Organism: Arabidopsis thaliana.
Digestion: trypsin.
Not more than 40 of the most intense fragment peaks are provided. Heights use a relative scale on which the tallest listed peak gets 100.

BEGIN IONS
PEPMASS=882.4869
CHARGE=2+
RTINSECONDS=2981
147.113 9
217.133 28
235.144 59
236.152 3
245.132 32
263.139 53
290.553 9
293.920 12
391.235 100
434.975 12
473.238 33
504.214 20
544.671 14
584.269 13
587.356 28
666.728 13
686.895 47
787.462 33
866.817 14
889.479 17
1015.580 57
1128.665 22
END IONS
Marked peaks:
y1	147.113
y3	391.235
y5	587.356
y7	787.462
y9	1015.580
y10	1128.665
y12(2+)	686.895
b2	263.139
b2-18	245.132
a2	235.144
internal-PFLD	473.238
Peptide call: VYEPFLDLSLPVPFK (confidence 99%)
Modified residues: none
Formula: C88H130N16O22
Monoisotopic mass: 1762.9546 Da
Mass error: +2.7 ppm
Matched intensity: 75%
Bonds covered: 8 of 14
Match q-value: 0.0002
Stretches of unproven order: V1-Y2, P4-F5, D7-L8, S9-L10, P11-V12, P13-F14